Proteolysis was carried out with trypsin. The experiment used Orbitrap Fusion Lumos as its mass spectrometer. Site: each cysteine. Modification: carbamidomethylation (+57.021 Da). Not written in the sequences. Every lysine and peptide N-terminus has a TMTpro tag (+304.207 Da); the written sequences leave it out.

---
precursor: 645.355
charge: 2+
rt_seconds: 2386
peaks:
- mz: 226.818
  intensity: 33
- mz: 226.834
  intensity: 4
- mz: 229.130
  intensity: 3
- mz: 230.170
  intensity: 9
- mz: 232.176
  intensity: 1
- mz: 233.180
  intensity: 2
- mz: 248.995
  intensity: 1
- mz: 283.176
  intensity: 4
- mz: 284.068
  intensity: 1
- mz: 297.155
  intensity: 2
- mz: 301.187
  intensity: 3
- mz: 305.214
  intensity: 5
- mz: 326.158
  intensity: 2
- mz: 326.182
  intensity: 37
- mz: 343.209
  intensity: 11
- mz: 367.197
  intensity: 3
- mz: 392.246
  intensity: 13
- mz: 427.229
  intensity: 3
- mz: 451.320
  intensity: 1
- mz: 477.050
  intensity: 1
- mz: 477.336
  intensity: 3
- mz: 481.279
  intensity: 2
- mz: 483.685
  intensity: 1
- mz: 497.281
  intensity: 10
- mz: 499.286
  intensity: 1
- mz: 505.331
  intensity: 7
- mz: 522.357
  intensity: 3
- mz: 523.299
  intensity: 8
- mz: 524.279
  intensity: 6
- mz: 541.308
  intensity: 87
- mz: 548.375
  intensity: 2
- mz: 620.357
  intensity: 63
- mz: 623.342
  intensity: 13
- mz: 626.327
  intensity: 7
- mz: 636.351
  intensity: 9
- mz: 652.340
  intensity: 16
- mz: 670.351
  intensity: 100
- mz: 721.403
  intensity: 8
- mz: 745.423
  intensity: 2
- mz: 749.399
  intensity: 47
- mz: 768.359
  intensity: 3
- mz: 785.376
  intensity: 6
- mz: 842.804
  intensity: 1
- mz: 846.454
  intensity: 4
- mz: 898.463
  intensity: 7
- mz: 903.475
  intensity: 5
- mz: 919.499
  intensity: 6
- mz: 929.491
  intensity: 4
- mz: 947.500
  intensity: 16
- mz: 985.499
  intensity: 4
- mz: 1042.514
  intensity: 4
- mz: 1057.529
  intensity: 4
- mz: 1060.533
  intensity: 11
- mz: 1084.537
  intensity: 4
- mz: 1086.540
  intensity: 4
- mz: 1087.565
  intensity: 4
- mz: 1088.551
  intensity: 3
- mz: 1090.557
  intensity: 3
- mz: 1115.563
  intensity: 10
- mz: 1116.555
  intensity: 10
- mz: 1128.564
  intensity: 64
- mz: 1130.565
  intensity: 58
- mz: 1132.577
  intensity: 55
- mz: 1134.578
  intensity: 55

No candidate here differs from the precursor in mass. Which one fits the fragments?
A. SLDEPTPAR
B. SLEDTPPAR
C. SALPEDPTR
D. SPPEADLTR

Answer: A
Ion types: b and y; matched: 11 for A, 8 for B, 2 for C and 2 for D.

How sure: 0.99
Peak labels: y6 (670.351), y5 (541.308), b3 (620.357), b4 (749.399), y3-NH3 (326.182), b6 (947.500), y6-H2O (652.340), b1 (392.246), y3 (343.209), precursor-H2O++ (636.351), a4 (721.403), y5-H2O (523.299), b2 (505.331), y8 (898.463), y5-NH3 (524.279), y7 (785.376), a6 (919.499), tag ion (305.214), b6-H2O (929.491), b5 (846.454), y7-NH3 (768.359), y2-NH3 (229.130), y4-NH3 (427.229), internal PTPA (367.197), a2 (477.336)